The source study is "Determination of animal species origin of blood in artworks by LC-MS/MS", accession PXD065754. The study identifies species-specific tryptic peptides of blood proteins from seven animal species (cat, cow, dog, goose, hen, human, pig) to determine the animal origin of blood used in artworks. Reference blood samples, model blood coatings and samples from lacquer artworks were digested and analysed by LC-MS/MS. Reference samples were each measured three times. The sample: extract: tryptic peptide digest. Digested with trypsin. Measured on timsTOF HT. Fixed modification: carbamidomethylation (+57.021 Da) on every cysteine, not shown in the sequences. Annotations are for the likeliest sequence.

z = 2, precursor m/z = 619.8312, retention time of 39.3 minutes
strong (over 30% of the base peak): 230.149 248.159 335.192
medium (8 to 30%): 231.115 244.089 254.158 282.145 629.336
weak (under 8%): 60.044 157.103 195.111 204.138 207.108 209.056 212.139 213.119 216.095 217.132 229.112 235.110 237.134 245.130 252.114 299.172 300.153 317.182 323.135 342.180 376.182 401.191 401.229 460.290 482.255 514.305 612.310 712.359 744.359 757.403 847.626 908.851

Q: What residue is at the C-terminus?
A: Lysine, symbol K.

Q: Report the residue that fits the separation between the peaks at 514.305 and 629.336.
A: The separation is 115.031, consistent with aspartate (D) at residue mass 115.027.

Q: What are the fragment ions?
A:
m/z 248.159: y2
m/z 335.192: y3
m/z 482.255: y4
m/z 254.158: b2
m/z 401.229: b3
m/z 514.305: b4
m/z 629.336: b5
m/z 757.403: b6
m/z 230.149: y2-H2O
m/z 317.182: y3-H2O
m/z 237.134: b2-NH3
m/z 612.310: b5-NH3
m/z 216.095: DQ-CO internal
m/z 244.089: DQ internal
m/z 376.182: FLD internal
m/z 60.044: imm(S)

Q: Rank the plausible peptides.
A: RPFLDQFSTK
Confidence: 99%

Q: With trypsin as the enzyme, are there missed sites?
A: No.

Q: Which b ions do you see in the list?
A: b2, b3, b4, b5 and b6.

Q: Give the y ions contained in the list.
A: y2, y3 and y4.